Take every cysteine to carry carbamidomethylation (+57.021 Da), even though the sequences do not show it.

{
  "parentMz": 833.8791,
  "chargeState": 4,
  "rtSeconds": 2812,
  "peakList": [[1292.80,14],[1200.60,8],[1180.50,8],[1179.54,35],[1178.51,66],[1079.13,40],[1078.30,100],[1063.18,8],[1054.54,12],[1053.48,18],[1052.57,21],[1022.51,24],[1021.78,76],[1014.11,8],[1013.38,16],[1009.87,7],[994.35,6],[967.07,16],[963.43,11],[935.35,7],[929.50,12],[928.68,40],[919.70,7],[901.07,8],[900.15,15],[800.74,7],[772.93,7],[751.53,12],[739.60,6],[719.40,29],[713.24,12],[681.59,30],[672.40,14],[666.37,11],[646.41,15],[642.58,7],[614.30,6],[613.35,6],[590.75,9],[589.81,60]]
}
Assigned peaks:
* 994.35 = y7
* 1178.51 = y9
* 589.81 = y9^2
* 646.41 = y10^2
* 739.60 = y11^2
* 900.15 = b18^2
* 928.68 = b19^2
* 1021.78 = b20^2
* 681.59 = b20^3
* 1078.30 = b21^2
* 719.40 = b21^3
* 751.53 = b22^3
* 967.07 = b27^3
* 672.40 = b6-17
* 713.24 = b14^2 or b21-18^3
* 1179.54 = y9 M+1
Plausible peptides:
- KFLQTAGVDDHGGVNDGSGWLPSDEWEQCK, 0.90
Modifications: only the fixed ones
Calculated monoisotopic mass: 3331.4840 Da
Precursor mass error: +1.0 ppm
Matched intensity: 65%
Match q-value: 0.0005
Measured neutral mass: 3331.487 Da

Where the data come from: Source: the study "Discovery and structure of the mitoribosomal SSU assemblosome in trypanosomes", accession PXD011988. Origin (species): Trypanosoma brucei brucei TREU927. enzyme=trypsin. Note that the instrument was LTQ Orbitrap Elite. Fragment m/z values are accurate only to about 0.5.